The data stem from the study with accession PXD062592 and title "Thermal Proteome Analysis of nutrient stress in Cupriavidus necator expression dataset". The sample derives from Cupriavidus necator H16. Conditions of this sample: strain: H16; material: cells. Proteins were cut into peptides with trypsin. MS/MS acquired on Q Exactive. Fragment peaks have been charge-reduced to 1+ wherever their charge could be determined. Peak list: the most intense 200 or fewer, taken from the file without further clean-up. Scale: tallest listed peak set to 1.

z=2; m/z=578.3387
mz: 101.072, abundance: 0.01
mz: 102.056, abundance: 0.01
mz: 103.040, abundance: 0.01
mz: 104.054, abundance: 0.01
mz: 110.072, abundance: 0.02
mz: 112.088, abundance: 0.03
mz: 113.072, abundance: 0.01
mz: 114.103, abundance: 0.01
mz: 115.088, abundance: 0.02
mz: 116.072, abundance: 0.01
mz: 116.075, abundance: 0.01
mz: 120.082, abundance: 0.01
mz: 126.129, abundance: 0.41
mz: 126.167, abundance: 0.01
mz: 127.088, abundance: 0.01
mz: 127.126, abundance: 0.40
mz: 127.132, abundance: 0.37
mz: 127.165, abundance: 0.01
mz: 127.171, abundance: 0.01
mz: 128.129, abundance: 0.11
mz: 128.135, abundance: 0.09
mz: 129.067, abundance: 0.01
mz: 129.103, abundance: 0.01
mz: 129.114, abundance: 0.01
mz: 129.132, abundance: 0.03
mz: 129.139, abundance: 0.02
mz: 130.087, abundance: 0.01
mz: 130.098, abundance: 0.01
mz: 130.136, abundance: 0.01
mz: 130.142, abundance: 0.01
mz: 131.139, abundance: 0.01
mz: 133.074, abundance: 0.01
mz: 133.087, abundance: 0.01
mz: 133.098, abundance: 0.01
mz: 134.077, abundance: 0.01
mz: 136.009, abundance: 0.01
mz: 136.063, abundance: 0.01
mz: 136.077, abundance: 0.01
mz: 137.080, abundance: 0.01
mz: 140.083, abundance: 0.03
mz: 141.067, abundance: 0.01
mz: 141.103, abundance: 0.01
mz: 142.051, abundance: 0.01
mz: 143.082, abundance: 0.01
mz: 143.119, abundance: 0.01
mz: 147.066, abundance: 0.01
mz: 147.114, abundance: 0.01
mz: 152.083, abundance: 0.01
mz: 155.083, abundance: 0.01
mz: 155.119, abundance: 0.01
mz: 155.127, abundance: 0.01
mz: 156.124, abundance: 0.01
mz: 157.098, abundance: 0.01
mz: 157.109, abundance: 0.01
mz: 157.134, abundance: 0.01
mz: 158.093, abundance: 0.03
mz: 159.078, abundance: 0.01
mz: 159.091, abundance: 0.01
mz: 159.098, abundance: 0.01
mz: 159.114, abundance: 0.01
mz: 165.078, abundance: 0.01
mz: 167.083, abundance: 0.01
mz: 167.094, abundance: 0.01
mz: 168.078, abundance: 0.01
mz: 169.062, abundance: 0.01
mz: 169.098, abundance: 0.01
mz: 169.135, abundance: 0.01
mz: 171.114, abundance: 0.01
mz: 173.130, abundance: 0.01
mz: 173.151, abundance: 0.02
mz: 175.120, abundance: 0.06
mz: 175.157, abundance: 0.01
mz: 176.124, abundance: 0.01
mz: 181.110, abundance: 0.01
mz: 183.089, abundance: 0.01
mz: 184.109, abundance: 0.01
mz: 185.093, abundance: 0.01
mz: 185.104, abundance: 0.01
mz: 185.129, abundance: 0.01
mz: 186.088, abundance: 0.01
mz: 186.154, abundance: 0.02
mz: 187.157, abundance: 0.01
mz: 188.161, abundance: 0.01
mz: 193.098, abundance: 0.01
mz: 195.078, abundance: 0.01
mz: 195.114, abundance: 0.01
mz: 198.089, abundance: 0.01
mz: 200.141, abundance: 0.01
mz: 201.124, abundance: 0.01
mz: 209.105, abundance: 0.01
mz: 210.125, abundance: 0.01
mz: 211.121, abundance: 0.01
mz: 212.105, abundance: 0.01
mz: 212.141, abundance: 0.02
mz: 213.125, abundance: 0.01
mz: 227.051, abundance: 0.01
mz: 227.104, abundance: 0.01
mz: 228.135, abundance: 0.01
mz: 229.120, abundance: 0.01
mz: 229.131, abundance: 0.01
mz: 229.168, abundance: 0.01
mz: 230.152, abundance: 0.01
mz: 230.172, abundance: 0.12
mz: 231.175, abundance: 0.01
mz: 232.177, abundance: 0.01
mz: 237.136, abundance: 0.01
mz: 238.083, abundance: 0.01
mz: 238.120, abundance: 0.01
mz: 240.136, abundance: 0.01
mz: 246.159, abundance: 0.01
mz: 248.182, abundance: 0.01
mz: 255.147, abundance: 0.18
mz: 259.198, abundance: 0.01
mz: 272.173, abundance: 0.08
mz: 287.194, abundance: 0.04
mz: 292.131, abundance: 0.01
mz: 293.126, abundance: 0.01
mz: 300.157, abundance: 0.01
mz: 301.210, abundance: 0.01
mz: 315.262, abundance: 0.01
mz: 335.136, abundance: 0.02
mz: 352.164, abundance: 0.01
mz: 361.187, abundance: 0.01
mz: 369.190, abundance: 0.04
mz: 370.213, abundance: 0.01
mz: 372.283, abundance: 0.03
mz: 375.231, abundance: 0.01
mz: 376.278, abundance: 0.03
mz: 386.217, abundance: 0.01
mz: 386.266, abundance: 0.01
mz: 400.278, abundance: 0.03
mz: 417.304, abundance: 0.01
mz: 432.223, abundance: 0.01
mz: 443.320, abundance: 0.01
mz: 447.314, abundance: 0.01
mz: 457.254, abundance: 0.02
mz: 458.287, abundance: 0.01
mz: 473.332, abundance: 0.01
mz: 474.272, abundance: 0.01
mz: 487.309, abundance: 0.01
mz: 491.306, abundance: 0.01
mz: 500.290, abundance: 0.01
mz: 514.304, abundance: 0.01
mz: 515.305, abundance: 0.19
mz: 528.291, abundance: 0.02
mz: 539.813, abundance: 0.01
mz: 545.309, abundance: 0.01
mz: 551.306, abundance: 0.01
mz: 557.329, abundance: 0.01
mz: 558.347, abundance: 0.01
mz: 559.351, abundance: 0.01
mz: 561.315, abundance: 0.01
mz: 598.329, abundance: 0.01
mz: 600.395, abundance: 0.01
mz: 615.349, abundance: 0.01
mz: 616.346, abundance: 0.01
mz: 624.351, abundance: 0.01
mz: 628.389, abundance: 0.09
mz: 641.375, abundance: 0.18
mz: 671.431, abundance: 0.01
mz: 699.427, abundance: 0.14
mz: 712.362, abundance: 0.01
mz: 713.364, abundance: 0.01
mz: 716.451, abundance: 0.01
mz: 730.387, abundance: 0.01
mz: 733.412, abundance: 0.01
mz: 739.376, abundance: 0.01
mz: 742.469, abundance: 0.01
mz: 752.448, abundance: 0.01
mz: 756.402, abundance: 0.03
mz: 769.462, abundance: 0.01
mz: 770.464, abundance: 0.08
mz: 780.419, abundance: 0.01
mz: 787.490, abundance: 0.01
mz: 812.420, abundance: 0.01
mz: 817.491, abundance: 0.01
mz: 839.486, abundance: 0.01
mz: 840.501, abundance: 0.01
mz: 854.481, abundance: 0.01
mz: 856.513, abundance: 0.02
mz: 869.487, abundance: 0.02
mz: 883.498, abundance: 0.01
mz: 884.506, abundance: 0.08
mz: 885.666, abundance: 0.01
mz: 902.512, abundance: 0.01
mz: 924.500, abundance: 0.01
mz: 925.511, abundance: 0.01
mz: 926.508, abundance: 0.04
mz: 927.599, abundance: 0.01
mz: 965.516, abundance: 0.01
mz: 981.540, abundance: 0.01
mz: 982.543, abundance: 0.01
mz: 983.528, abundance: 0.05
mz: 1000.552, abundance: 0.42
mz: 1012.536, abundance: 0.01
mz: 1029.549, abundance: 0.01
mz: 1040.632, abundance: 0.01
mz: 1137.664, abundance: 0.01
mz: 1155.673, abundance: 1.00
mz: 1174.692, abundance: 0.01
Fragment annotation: y1 +R at 175.120, y2 +P at 272.173, y3 +N at 386.217, y4 +A at 457.254, y4++ at 229.131, y5 +A at 528.291, y6 +L at 641.375, y7 +D at 756.402, y8 +L at 869.487, b1 +[TMT6plex]-G at 287.194, b2 +L at 400.278, b3 +D at 515.305, b4 +L at 628.389, b5 +A at 699.427, b6 +A at 770.464, b7 +N at 884.506, y1-H2O at 157.109, y1-NH3 at 158.093, y2-NH3 at 255.147, y3-NH3 at 369.190, y6-NH3 at 624.351, y7-NH3 at 739.376, b6-H2O at 752.448, a1 at 259.198, a2 at 372.283, a3 at 487.309, a4 at 600.395, a5 at 671.431, a6 at 742.469, a7 at 856.513, precursor at 1155.673, int. AA-CO at 115.088, int. AA at 143.082, int. LA-CO at 157.134, int. NP-CO at 184.109, int. LA at 185.129, int. AN at 186.088, int. LD-CO at 201.124, int. NP at 212.105, int. LD at 229.120, int. DLA at 300.157, int. LAAN at 370.213, imm(R-NH3) at 112.088, imm(R) at 129.114, tag ion at 230.172, tag reporter at 126.129, tag reporter at 127.126, tag reporter at 127.132, tag reporter at 128.129, tag reporter at 128.135, tag reporter at 129.132, tag reporter at 129.139, tag reporter at 130.136, tag reporter at 130.142, tag reporter at 131.139, y1-NH3 13C at 159.098, y1 13C at 176.124, tag ion 13C at 231.175, tag ion 13C2 at 232.177
Assignment: [TMT6plex]-GLDLAANPR, probability 99%
Modifications: a TMT 6/10/11-plex tag on the N-terminus; Mass error: +1.5 ppm; Cleavages seen: 8 of 8; Precursor neutral mass: 1154.663 Da; Order taken from the database: none